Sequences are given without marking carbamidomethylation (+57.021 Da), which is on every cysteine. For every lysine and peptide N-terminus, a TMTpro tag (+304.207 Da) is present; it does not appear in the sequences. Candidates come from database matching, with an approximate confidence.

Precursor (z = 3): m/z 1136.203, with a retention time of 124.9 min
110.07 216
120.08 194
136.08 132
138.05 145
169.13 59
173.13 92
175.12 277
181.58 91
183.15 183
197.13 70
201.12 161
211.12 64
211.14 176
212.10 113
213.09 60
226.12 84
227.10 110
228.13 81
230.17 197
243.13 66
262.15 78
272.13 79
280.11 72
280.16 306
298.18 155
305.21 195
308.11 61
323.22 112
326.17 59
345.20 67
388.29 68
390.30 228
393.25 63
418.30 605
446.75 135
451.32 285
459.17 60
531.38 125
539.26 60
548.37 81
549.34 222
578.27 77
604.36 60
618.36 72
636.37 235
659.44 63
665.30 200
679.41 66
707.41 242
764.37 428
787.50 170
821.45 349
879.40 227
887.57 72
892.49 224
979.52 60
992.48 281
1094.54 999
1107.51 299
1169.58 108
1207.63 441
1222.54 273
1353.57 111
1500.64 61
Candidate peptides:
1) LMSANASDLPLSIECFMN(deam)DIDVSGTMNR | 0.99
Calculated monoisotopic mass: 3405.5885 Da; Explained intensity: 73%; Bond coverage: 19 of 27; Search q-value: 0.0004; Taxon: Mus musculus
Peak labels:
ion	m/z
imm F	120.08
internal-LS-CO	173.13
y1	175.12
internal-LP-CO	183.15
internal-LS	201.12
internal-LP	211.14
internal-IE	243.13
y2-NH3	272.13
internal-CF-CO	280.11
internal-PLS-H2O	280.16
internal-PLS	298.18
whole tag	305.21
internal-CF	308.11
internal-DLP	326.17
a1	390.30
b1	418.30
internal-N(deam)DID	459.17
b2	549.34
y5	578.27
b3-H2O	618.36
b3	636.37
y6	665.30
a4	679.41
b4	707.41
y7	764.37
b5	821.45
y8	879.40
b6	892.49
b7	979.52
y9	992.48
b8	1094.54
y10	1107.51
b9	1207.63
y11	1222.54
y12	1353.57
y13	1500.64

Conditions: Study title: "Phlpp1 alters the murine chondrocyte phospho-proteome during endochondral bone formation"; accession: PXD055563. Origin (species): Mus musculus. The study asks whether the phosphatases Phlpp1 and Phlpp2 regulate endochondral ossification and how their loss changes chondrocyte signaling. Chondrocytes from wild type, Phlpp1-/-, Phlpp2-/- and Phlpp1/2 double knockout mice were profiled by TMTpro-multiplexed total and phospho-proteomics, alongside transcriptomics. Proteins were subjected to digestion with trypsin. Mass spectrometer: Orbitrap Fusion Lumos.